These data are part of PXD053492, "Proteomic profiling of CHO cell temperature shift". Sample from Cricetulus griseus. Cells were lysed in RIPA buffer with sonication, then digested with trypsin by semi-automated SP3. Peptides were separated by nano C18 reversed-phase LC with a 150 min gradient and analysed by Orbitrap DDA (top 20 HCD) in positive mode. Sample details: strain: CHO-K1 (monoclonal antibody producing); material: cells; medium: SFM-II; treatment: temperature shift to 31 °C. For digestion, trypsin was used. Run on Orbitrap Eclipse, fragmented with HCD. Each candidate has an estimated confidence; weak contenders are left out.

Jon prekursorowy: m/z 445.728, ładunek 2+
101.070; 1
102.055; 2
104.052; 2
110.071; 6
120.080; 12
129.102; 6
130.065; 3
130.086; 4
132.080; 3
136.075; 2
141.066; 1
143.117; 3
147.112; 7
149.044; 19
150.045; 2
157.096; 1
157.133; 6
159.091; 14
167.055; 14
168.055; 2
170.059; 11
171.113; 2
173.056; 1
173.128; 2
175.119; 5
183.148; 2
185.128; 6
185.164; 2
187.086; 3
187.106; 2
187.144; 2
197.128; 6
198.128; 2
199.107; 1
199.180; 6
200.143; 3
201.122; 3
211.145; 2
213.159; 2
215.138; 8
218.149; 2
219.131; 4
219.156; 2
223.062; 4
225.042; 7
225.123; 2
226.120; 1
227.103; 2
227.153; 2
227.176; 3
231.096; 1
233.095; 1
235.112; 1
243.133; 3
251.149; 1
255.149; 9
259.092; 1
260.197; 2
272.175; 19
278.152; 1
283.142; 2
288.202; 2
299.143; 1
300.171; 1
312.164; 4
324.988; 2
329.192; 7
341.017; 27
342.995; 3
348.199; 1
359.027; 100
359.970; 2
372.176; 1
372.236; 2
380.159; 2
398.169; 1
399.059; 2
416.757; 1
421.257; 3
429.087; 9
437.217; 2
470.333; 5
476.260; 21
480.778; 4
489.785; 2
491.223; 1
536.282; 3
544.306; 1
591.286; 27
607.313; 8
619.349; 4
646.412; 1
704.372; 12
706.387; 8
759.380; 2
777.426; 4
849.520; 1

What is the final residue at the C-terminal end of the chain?
R, that is, arginine.

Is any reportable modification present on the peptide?
None to report.

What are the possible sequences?
WIDFPGR (very high, 98%)

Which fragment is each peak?
175.119 [y1] | 329.192 [y3] | 476.260 [y4] | 591.286 [y5] | 704.372 [y6] | 300.171 [b2] | 312.164 [y3-NH3] | 272.175 [a2] | 437.217 [p-NH3(2+)] | 120.080 [immonium F] | 159.091 [immonium W]
Probable co-eluting peptide: LAVADFVR (2+, m/z 445.76): 185.128 [b2] | 421.257 [y3] | 536.282 [y4] | 706.387 [y6] | 777.426 [y7]